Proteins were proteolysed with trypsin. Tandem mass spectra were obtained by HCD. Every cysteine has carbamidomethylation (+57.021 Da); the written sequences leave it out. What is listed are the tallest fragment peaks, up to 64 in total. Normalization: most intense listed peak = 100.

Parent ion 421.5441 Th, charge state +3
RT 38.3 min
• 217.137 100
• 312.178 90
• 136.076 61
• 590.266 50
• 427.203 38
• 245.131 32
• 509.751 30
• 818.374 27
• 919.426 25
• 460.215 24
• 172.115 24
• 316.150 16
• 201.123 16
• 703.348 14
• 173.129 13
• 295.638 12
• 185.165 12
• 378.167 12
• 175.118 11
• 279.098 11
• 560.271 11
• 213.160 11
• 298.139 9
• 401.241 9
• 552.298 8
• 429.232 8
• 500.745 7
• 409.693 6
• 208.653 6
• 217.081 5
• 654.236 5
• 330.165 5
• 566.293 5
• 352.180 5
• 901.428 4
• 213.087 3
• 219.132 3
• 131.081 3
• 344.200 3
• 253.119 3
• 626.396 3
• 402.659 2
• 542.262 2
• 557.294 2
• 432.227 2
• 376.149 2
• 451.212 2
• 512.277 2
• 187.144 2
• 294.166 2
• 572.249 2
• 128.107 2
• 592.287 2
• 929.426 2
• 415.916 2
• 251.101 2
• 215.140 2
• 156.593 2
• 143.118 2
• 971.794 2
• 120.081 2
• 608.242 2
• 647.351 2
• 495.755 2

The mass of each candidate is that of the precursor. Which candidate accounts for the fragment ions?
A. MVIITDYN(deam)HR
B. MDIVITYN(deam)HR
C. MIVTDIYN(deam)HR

C fits best. Count of matched b and y ions: 10 for A, 7 for B and 17 for C.

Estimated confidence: 99%
Ions assigned: y1 at 175.118; y2 at 312.178; y2^2+ at 156.593; y3 at 427.203; y4 at 590.266; y4^2+ at 295.638; y5 at 703.348; y5^2+ at 352.180; y6 at 818.374; y6^2+ at 409.693; y7 at 919.426; y7^2+ at 460.215; y8^2+ at 509.751; y9^2+ at 566.293; b2 at 245.131; b3 at 344.200; b5 at 560.271; y2-18 at 294.166; y7-18^2+ at 451.212; y8-18^2+ at 500.745; b5-18 at 542.262; a2 at 217.137; internal VT-28 at 173.129; internal IV-28 at 185.165; internal VT at 201.123; internal IV at 213.160; internal TD at 217.081; internal YN(deam)-28 at 251.101; internal YN(deam) at 279.098; internal VTD-18 at 298.139; internal VTD at 316.150; internal TDI at 330.165; internal IVTD at 429.232; imm Y at 136.076